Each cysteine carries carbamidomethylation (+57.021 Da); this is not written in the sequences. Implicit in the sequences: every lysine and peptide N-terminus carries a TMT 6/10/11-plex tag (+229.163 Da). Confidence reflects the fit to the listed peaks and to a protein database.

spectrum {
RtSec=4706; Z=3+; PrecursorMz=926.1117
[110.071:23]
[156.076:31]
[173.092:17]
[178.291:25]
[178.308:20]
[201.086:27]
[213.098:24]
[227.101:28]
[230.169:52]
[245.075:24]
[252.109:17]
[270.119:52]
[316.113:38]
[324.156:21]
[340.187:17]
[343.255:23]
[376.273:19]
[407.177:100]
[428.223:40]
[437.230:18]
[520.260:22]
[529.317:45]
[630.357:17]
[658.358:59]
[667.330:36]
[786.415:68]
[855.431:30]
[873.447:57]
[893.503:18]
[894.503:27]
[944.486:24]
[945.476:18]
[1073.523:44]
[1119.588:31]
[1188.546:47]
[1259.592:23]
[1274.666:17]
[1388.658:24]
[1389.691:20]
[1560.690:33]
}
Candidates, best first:
  IGEEQSAEDAEDGPPELLFIHGGH 99%
Modified residues: only the fixed ones | Molecular formula: C118[13C]4H183N30[15N]O43 | Calculated mass: 2775.3191 Da | Bonds covered: 18 of 23 | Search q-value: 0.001 | Observed mass: 2775.313 Da | Residues whose order the peaks leave open: G2-E3, E11-G13, P15-E16
Fragment ions: {"110.071": "immonium H", "156.076": "y1", "173.092": "internal-AE-CO", "201.086": "internal-AE", "213.098": "y2", "227.101": "internal-PE", "230.169": "whole tag", "245.075": "internal-ED", "252.109": "y3-H2O", "270.119": "y3", "316.113": "internal-GEE", "324.156": "internal-PPE", "340.187": "internal-PEL", "343.255": "b1", "407.177": "y4", "520.260": "y5", "529.317": "b3", "658.358": "b4", "667.330": "y6", "786.415": "b5", "855.431": "b6-H2O", "873.447": "b6", "893.503": "y8", "944.486": "b7", "1073.523": "b8", "1119.588": "y10", "1188.546": "b9", "1259.592": "b10", "1388.658": "prec^2", "1560.690": "b13"}

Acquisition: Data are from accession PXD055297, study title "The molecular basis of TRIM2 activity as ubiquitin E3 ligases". The study's record names Homo sapiens and Mus musculus. Sample conditions: method: TMT isobaric labelling, high pH reversed-phase fractionation, nanoLC-MS/MS DDA; fraction: fraction 7. Enzyme used for proteolysis: trypsin. Method used for fragmentation: HCD.